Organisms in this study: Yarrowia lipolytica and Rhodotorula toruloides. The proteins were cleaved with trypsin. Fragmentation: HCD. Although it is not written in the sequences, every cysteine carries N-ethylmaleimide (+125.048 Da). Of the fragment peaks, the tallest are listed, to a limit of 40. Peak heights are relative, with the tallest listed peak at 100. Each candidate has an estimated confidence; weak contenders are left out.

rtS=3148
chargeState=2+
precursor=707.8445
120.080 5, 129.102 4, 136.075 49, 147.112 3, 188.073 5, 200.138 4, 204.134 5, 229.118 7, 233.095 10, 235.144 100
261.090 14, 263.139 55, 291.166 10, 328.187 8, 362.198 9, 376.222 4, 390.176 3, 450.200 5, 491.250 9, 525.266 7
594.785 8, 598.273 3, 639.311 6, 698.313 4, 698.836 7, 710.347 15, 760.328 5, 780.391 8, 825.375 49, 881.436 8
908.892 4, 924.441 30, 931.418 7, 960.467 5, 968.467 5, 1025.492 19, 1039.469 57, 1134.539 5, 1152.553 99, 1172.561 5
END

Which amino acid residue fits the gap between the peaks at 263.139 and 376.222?
Gap: 113.083 | Match: leucine or isoleucine (L/I) | Residue mass: 113.084

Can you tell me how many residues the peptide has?
Peptide length = 13 residues.

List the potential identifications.
YVLDVDANYASGK 0.99

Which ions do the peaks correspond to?
y1 (147.112); y2 (204.134); y3 (291.166); y5 (525.266); y6 (639.311); y7 (710.347); y8 (825.375); y9 (924.441); y10 (1039.469); y11 (1152.553); b2 (263.139); b3 (376.222); b4 (491.250); y1-18 (129.102); y11-18 (1134.539); a2 (235.144); parent-18^2 (698.836); internal-LD (229.118); internal-VLD (328.187); immonium Y (136.075)

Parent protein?
RHTO0S05e07800g1_1 (RHTO0S_05e07800g, A0A061ATC3, Rhodotorula toruloides), residues 975 to 987 (not unique: other genes encoding it, 3).

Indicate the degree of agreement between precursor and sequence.
-2.2 ppm, based on a calculated m/z of 707.8461.

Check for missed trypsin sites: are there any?
Zero missed sites.